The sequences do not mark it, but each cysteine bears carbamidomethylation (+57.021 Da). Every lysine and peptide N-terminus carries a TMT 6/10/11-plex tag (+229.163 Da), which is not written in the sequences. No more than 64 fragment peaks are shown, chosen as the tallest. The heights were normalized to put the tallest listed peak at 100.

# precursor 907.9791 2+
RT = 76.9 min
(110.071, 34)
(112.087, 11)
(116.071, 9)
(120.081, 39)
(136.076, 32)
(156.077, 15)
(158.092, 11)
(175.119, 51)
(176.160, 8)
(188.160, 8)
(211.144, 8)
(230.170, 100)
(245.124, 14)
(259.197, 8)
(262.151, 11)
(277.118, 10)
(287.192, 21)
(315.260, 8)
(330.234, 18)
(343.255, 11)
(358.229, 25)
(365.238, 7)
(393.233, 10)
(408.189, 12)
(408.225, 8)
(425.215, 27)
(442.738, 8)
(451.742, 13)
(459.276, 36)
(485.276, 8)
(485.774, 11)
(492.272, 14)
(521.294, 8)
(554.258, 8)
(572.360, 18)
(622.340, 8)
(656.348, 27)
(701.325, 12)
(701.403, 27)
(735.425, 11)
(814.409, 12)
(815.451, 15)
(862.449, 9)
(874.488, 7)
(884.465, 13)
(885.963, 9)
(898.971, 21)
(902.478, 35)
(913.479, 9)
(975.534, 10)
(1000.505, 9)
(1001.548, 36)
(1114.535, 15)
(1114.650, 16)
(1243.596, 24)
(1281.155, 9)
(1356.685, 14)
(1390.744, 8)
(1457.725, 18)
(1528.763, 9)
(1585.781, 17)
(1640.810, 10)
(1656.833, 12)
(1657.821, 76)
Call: GATIENSVIFEYSR
Confidence in the match: confident
Mods: only the fixed ones
Monoisotopic mass: 1813.9413 Da
Share of listed intensity explained: 63%
Cleavages seen: 13 of 13
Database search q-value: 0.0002
Protein: UTP--glucose-1-phosphate uridylyltransferase (cugP, Q31LR6)
Position in protein: 312-325
Organism: Synechococcus elongatus
Measured neutral mass: 1813.944 Da
Peak assignments:
- 112.087: imm(R-NH3)
- 120.081: imm(F)
- 136.076: imm(Y)
- 158.092: y1-NH3
- 175.119: y1
- 230.170: intact tag
- 245.124: y2-NH3
- 259.197: a1
- 262.151: y2
- 277.118: FE internal
- 287.192: b1
- 330.234: a2
- 358.229: b2
- 408.189: y3-NH3
- 425.215: y3
- 459.276: b3
- 554.258: y4
- 572.360: b4
- 701.325: y5
- 701.403: b5
- 814.409: y6
- 815.451: b6
- 874.488: a7
- 884.465: b7-H2O
- 898.971: parent-H2O++
- 902.478: b7
- 913.479: y7
- 1000.505: y8
- 1001.548: b8
- 1243.596: y10
- 1356.685: y11
- 1390.744: b11
- 1457.725: y12
- 1528.763: y13

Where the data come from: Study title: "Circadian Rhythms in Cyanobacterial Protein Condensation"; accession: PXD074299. The sample originates from Synechococcus elongatus PCC 7942 = FACHB-805. Recorded for this sample: strain: PCC 7942; time: dawn; extract: soluble supernatant fraction. The digestion used trypsin. The peptide ions were fragmented by HCD; the mass spectrometer was Orbitrap Fusion Lumos.